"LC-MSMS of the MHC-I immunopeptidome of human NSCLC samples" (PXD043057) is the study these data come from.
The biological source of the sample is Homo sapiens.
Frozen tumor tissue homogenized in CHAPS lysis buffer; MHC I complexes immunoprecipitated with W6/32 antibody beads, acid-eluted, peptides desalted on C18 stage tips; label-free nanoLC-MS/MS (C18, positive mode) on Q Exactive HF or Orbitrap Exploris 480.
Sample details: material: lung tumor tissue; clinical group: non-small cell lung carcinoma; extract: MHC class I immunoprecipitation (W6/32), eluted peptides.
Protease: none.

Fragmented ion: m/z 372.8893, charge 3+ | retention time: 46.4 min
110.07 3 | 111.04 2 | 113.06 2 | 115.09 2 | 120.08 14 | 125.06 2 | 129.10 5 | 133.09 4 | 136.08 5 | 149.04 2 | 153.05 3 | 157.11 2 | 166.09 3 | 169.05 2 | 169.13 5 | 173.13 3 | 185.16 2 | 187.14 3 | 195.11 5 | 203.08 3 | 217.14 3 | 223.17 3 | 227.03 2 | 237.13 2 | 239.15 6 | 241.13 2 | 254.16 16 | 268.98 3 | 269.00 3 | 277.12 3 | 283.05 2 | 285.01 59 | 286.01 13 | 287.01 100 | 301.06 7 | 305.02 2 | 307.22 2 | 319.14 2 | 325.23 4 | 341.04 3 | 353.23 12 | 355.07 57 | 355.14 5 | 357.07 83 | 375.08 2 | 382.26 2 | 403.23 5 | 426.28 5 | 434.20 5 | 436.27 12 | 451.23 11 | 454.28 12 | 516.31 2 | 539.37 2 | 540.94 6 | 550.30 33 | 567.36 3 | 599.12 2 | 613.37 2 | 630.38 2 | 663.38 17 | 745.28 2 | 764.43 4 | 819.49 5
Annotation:
* 550.30 = y4
* 663.38 = y5
* 254.16 = b2
* 120.08 = F immonium
* 353.23 = b3
* 454.28 = b4
* 436.27 = b4-H2O
* 451.23 = y3
* 426.28 = a4
* 434.20 = y3-NH3
* 325.23 = a3
* 764.43 = y6
* 277.12 = y2-H2O
* 166.09 = y1
* 567.36 = b5
* 539.37 = a5
* 237.13 = b2-NH3
First choice: RPVTLVREF (0.99)
Molecular formula: C51H85N15O13 | Share of listed intensity explained: 27% | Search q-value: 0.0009 | Precursor neutral mass: 1115.646 Da